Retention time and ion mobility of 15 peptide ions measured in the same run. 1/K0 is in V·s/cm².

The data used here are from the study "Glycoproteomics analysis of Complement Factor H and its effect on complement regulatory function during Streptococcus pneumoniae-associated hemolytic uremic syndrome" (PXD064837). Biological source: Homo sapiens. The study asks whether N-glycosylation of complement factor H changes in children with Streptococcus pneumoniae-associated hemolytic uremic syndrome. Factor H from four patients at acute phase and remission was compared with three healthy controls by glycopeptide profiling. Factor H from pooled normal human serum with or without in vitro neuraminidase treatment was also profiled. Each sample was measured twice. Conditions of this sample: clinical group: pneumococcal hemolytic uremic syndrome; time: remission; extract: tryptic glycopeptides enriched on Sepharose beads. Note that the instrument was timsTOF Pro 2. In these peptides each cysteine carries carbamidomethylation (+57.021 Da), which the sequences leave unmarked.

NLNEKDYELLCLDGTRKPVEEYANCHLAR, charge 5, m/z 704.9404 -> 1/K0 0.945, RT 13.7 min
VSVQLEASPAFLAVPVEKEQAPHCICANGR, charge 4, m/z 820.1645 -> 1/K0 1.023, RT 16.1 min
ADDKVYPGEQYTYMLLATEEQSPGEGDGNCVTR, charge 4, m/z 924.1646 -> 1/K0 1.045, RT 16.7 min
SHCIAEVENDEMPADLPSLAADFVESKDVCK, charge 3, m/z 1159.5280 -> 1/K0 1.077, RT 18.6 min
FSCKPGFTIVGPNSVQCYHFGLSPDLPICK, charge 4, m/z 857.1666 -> 1/K0 0.998, RT 18.0 min
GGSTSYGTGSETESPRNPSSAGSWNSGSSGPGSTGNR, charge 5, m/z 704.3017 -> 1/K0 0.841, RT 8.6 min
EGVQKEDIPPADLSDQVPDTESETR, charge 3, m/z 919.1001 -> 1/K0 0.989, RT 11.8 min
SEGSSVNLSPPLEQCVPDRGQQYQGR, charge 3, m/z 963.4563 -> 1/K0 1.024, RT 12.3 min
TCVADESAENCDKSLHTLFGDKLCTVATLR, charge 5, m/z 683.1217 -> 1/K0 0.935, RT 15.5 min
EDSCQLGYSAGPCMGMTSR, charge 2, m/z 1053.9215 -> 1/K0 1.128, RT 11.6 min
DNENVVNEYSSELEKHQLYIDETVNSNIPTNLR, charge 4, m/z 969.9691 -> 1/K0 1.007, RT 17.3 min
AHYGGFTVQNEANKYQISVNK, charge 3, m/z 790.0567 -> 1/K0 0.948, RT 11.8 min
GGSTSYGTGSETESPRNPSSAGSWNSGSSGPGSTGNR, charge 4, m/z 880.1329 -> 1/K0 0.928, RT 8.6 min
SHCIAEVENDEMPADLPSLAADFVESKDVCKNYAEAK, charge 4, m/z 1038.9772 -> 1/K0 1.160, RT 18.0 min
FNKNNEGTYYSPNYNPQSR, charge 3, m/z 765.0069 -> 1/K0 0.910, RT 9.1 min